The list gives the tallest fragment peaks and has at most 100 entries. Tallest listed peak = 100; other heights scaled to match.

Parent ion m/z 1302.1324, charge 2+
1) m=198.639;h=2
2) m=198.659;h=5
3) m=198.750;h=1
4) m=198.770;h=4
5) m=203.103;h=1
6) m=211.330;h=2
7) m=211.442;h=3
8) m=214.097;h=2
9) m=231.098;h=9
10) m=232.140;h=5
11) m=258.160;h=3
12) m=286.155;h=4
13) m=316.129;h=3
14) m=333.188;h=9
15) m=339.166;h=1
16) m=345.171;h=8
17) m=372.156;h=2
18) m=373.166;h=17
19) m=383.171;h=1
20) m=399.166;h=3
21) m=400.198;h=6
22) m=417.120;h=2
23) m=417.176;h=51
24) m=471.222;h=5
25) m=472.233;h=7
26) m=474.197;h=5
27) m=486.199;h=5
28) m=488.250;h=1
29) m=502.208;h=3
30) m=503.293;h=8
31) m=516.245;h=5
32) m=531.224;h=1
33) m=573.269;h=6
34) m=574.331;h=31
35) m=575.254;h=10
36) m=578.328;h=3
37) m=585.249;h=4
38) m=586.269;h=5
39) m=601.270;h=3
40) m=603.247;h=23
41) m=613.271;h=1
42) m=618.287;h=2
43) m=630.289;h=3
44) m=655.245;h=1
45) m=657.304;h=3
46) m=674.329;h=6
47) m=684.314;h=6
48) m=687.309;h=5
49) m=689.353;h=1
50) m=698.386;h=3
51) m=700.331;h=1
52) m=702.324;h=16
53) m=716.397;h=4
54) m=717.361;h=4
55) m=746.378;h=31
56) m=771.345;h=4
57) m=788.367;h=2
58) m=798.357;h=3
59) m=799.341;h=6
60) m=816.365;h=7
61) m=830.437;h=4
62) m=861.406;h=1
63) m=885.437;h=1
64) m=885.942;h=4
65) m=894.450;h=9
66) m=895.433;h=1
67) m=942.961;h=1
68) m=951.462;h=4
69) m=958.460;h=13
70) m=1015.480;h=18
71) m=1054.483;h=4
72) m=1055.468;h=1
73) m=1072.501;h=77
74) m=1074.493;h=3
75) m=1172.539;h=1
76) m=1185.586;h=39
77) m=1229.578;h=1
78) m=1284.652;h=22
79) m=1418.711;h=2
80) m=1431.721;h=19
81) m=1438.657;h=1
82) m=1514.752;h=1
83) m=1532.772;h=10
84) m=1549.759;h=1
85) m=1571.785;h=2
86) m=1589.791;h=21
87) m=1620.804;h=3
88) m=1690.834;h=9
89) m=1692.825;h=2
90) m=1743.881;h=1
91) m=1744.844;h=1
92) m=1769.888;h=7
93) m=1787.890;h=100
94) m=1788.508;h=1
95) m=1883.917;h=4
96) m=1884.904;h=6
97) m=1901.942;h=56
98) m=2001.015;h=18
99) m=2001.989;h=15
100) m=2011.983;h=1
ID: TEWWVNPTGTFVIGGPDGDAGLTGR
Reliability: secure, 99%
Modifications: none
Intensity explained: 80%
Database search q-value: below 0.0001
Protein match: S-adenosylmethionine synthase (metK, A1B374)
Organism: Paracoccus denitrificans
Precursor neutral mass: 2602.250 Da
Residues the ladder does not order: T1-E2, G21-L22, G24-R25
Explained peaks:
203.10  a2
231.10  b2
232.14  y2
258.16  WV-28 internal
286.16  WV internal
316.13  EW internal
333.19  y3
345.17  WW-28 internal
373.17  WW internal
399.17  b3-18
400.20  WVN internal
417.18  b3
472.23  WWV internal
502.21  EWW internal
503.29  y5
574.33  y6
585.25  b4-18
674.33  a5
684.31  b5-18
689.35  y7
702.32  b5
746.38  y8
788.37  a6
798.36  b6-18
799.34  b6-17
816.37  b6
861.41  y9
885.44  y19-18(2+)
885.94  y19-17(2+)
894.45  y19(2+)
942.96  y20-17(2+)
951.46  y20(2+)
958.46  y10
1015.48  y11
1055.47  y12-17
1072.50  y12
1172.54  b10
1185.59  y13
1284.65  y14
1431.72  y15
1532.77  y16
1571.79  y17-18
1589.79  y17
1690.83  y18
1769.89  y19-18
1787.89  y19
1883.92  y20-18
1884.90  y20-17
1901.94  y20
2001.02  y21

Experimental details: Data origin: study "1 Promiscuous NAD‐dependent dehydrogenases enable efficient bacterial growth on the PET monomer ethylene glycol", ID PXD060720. The analysed material came from Paracoccus denitrificans SD1. The sample: material: cells. Digestion of the proteins employed trypsin. The peptide ions were fragmented by HCD; the mass spectrometer was Orbitrap Exploris 480.